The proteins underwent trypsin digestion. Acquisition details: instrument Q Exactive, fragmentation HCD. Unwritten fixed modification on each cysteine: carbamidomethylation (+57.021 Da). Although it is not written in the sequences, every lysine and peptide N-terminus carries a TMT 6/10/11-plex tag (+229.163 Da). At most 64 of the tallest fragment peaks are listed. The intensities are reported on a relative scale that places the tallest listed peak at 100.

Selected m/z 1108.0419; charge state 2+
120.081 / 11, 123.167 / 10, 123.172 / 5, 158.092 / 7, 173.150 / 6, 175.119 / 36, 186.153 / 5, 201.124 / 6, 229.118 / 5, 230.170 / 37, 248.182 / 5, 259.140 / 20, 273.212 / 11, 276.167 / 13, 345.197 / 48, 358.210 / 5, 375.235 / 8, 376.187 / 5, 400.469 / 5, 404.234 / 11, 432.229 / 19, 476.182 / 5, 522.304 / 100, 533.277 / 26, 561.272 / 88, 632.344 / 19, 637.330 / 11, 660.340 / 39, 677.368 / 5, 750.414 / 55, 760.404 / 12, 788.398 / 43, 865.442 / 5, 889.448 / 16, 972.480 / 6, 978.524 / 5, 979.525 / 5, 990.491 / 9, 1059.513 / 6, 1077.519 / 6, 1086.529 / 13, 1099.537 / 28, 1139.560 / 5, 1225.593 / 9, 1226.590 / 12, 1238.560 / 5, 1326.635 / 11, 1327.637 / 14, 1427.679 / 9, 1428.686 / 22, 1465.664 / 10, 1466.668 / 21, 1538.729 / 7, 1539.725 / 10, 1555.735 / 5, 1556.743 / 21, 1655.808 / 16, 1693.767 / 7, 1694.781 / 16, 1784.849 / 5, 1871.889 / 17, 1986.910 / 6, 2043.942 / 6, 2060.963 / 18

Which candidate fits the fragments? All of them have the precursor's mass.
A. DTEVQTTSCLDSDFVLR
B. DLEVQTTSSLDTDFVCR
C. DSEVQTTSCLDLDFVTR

DSEVQTTSCLDLDFVTR, choice C.

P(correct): 99%
Ions assigned:
522.304	y4
561.272	b3
750.414	y6
345.197	b1
788.398	b5
660.340	b4
230.170	intact tag
175.119	y1
1099.537	precursor-NH3^2
533.277	a3
259.140	y2-NH3
432.229	b2
632.344	a4
889.448	b6
1327.637	y11 iso1
276.167	y2
1226.590	y10 iso1
760.404	a5
1326.635	y11
404.234	a2
637.330	y5
120.081	Imm-F
1465.664	b11
990.491	b7
1225.593	y10
1427.679	y12
375.235	y3
158.092	y1-NH3
1693.767	b13
1077.519	b8
1059.513	b8-H2O
972.480	b7-H2O
201.124	internal VT
1555.735	y13
358.210	y3-NH3
979.525	y8 iso1
376.187	internal LDF
229.118	internal EV
476.182	internal SCLD
865.442	y7
978.524	y8